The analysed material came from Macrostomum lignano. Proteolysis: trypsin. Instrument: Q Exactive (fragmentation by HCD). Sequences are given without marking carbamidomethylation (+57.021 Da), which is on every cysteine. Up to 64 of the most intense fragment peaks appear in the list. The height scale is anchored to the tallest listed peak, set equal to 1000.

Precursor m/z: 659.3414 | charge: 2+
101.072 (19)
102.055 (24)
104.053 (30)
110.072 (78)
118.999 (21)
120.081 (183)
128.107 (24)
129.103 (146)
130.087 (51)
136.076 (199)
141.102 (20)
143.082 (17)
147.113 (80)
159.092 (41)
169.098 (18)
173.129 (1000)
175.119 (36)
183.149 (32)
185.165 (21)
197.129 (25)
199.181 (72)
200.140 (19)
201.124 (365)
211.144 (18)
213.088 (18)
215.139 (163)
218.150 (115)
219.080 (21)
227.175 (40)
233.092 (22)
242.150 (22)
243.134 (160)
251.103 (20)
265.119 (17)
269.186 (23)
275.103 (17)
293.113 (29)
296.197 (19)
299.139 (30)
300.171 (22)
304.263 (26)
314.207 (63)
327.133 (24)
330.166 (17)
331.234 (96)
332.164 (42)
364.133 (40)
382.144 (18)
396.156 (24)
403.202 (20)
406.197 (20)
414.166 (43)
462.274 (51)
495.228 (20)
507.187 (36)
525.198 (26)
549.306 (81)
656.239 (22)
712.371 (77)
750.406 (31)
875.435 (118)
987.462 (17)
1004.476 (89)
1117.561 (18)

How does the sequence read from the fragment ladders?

The precursor has m/z 659.3414 and charge 2+, which gives a neutral mass of 1316.668 Da.

Start at 19.018 (water plus a proton) and follow the y series from the C-terminus:
y1 147.113: +128.095 = K
y2 218.150: +71.037 = A
y3 331.234: +113.084 = L/I
y4 462.274: +131.040 = M
y5 549.306: +87.032 = S
y6 712.371: +163.065 = Y
y7 875.435: +163.064 = Y
y8 1004.476: +129.041 = E
y9 1117.561: +113.085 = L/I
The gap from the last y ion to the whole peptide (MH+) is 200.11, which corresponds to tentatively L/I + S, or T + V, order unknown

Take a proton (1.007) as the start and read the b series from the N-terminus:
b2 201.124: +200.117 = tentatively L/I + S, or T + V, order unknown
b3 314.207: +113.083 = L/I

What the steps support is <200.117>LEYYSMLAK; they leave the rest open. L is written for L/I.

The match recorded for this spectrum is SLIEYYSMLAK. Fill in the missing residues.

- SL: calculated 200.116, observed 200.117
Total: 1316.669 Da calculated, 1316.668 Da from the precursor.

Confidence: 99%
Marked peaks: 102.055 is immonium E, 104.053 is immonium M, 129.103 is y1-H2O, 130.087 is y1-NH3, 136.076 is immonium Y, 147.113 is y1, 173.129 is a2, 199.181 is int LI-CO, 200.140 is y2-H2O, 201.124 is b2, 215.139 is int IE-CO, 218.150 is y2, 219.080 is int SM, 227.175 is int LI, 233.092 is int YS-H2O, 243.134 is int IE, 251.103 is int YS, 265.119 is int EY-CO, 275.103 is int EY-H2O, 293.113 is int EY, 296.197 is b3-H2O, 299.139 is int YY-CO, 314.207 is b3, 327.133 is int YY, 331.234 is y3, 332.164 is int SML, 364.133 is int YSM-H2O, 382.144 is int YSM, 396.156 is int YYS-H2O, 403.202 is int SMLA, 406.197 is int IEY, 414.166 is int YYS, 462.274 is y4, 495.228 is int YSML, 549.306 is y5, 712.371 is y6, 875.435 is y7, 1004.476 is y8, 1117.561 is y9